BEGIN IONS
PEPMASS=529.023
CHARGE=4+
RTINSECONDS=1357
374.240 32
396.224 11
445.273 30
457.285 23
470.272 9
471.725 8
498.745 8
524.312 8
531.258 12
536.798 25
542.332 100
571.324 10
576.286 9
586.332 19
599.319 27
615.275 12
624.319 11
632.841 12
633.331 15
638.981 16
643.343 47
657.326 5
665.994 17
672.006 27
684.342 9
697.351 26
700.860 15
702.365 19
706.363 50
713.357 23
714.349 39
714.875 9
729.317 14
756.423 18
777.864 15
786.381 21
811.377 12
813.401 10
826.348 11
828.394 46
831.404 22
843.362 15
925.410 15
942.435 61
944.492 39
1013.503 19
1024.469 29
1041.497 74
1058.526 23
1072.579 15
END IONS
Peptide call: VVRDENN[+0.9840]NVKLEC[+57.0215]PAINK
ID confidence: moderate, 70%
Competing matches: VVRDEN[+0.9840]NNVKLEC[+57.0215]PAINK, very low, 25%
Too few site-determining ions to place the modification firmly.
Neutral mass: 2112.063 Da
Peak assignments, assuming the first:
- y3, 374.240
- y4, 445.273
- y5, 542.332
- y6, 702.365
- y7, 831.404
- y8, 944.492
- y9, 1072.579
- y9++, 536.798
- y10++, 586.332
- y11++, 643.343
- y12++, 700.860
- y16+++, 638.981
- y17+++, 672.006
- b4, 470.272
- b5, 599.319
- b6, 713.357
- b7, 828.394
- b8, 942.435
- b8++, 471.725
- b9, 1041.497
- b12++, 706.363
- b13++, 786.381
- y7-H2O, 813.401
- b8-NH3, 925.410
- b9-NH3, 1024.469
- b10-H2O++, 576.286
- b11-H2O++, 632.841
- b11-NH3++, 633.331
- b12-H2O++, 697.351
- b13-NH3++, 777.864
- a5, 571.324
- a9, 1013.503
- PAIN internal, 396.224
- KLEC[+57.0215] internal, 531.258

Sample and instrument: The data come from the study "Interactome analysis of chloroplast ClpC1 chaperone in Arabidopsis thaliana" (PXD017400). The analysed material came from Arabidopsis thaliana. Strep-Tactin XT affinity purification, SDS-PAGE, 6 gel slices per lane, in-gel trypsin digestion, nanoLC C18 100 min gradient, Q Exactive data-dependent MS/MS. The sample: material: rosette leaf, StrepTactin affinity eluate. The protein sample was treated with trypsin for digestion. The experiment used Q Exactive as its mass spectrometer.